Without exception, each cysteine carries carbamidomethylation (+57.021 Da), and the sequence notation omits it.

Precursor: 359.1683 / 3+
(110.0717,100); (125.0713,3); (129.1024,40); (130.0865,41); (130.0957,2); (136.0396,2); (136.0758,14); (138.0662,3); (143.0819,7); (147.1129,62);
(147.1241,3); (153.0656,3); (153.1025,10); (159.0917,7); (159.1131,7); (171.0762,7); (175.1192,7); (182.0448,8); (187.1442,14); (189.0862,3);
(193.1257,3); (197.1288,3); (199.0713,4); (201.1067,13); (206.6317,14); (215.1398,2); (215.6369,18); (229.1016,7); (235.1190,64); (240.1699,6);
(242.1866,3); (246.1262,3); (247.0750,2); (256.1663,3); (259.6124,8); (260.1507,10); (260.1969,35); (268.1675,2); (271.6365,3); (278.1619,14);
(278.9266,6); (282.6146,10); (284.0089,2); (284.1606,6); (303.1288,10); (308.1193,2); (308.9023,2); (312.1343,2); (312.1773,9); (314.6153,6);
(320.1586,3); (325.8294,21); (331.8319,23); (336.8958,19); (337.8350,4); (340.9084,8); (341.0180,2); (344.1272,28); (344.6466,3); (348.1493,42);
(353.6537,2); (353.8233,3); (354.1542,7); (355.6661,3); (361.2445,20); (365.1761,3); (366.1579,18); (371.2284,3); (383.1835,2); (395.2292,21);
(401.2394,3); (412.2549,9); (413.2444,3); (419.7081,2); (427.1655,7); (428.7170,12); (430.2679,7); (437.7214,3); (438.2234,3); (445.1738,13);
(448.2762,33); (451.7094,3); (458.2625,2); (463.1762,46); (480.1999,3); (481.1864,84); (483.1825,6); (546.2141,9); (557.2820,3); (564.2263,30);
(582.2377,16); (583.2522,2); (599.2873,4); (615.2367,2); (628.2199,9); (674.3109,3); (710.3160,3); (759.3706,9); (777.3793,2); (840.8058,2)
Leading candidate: HPMDM(+15.99)STIK, almost certain, 99%
Molecular formula: C44H74N12O15S2
Mass error: -0.7 ppm
Protein match: Bromodomain-containing protein 4 (BRD4, O60885)
Residues whose order the peaks leave open: H1-P2
What each peak is: immonium H = 110.0717, b4 = 481.1864, b2 = 235.1190, y1 = 147.1129, b4-H2O = 463.1762, b3-H2O = 348.1493, y1-NH3 = 130.0865, y1-H2O = 129.1024, y2 = 260.1969, y4 = 448.2762, b5-CH4SO = 564.2263, int PMD = 344.1272, y3 = 361.2445, y4-H2O^2 = 215.6369, b3 = 366.1579, int TI-CO = 187.1442, int PM-CO = 201.1067, b5 = 628.2199, int PM = 229.1016, y4-H2O = 430.2679, int ST-H2O = 171.0762, b5^2 = 314.6153, p-CH4SO^3 = 337.8350, int TI-H2O = 197.1288, int ST = 189.0862, y2-H2O = 242.1866, int TI = 215.1398, y7-CH4SO = 777.3793, int MD = 247.0750

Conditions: Sample: Homo sapiens. The peptides result from digestion with trypsin. These are HCD spectra.